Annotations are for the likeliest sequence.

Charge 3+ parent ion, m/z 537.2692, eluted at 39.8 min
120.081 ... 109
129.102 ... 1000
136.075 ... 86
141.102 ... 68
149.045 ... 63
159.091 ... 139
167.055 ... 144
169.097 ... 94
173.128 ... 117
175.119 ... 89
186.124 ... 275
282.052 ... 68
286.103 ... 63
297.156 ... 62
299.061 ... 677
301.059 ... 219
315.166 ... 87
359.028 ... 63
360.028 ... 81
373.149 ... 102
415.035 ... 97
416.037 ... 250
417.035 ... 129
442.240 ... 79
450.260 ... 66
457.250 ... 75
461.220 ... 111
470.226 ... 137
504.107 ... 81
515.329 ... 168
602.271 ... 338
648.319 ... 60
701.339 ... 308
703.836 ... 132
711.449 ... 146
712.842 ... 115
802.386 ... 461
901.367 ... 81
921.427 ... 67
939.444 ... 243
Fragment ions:
* 175.119 = y1 +R
* 442.240 = y4 +IN[Ammonia-loss]G
* 602.271 = y5 +C[Carbamidomethyl]
* 701.339 = y6 +V
* 802.386 = y7 +T
* 939.444 = y8 +H
* 470.226 = y8(2+)
* 648.319 = y11(2+) +GWI
* 712.842 = y12(2+) +E
* 186.124 = b2 +GK
* 315.166 = b3 +E
* 921.427 = y8-H2O
* 461.220 = y8-H2O(2+)
* 703.836 = y12-H2O(2+)
* 169.097 = b2-NH3
* 297.156 = b3-H2O
* 373.149 = internal EGW
* 159.091 = Imm-W
Suggested sequence: GKEGWIHTVC[Carbamidomethyl]IN[Ammonia-loss]GR
How sure: 70%

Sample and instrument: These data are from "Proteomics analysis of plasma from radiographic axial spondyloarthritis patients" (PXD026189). Sample organism: Homo sapiens. Sample conditions: material: depleted plasma; time: baseline; treatment: none (pre-treatment); clinical group: axial spondyloarthritis, non-responder. The digesting enzyme was trypsin. The instrument used was Q Exactive HF.